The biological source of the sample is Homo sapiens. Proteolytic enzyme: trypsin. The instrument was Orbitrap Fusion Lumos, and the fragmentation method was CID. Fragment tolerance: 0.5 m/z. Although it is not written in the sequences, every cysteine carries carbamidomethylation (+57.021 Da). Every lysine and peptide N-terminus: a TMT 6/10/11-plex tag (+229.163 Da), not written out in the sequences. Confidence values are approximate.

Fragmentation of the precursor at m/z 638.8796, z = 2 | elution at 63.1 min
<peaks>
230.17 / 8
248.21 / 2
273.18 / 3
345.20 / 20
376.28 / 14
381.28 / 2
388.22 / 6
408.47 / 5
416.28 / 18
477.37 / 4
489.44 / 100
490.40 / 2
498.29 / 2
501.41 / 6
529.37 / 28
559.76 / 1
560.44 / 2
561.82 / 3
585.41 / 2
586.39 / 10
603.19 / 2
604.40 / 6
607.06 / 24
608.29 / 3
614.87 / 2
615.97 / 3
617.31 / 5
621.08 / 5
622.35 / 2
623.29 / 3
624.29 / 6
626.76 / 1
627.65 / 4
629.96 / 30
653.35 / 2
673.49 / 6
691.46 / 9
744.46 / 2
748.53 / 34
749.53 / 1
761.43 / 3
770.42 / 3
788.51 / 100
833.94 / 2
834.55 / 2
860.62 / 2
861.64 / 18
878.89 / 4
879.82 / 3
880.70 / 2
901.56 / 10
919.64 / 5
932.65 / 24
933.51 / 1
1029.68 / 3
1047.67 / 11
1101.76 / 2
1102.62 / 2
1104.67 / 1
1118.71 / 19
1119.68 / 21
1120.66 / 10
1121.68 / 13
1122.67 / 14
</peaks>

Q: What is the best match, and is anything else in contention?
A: DALGSDLK
Conf.: 0.99

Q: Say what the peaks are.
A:
ion	m/z
b6	788.51
y2	489.44
y5	748.53
p-H2O(2+)	629.96
b3	529.37
y7	932.65
b1	345.20
b2	416.28
y6	861.64
y1	376.28
b7	901.56
b4	586.39
y4	691.46
y3	604.40
a2	388.22
a3	501.41
b6-H2O	770.42
y2 13C	490.40
y5 13C	749.53
y7 13C	933.51

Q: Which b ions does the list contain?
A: b1, b2, b3, b4, b6 and b7.

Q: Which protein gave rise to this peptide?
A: Protein DOP1B (DOP1B, Q9Y3R5), residues 398 to 405.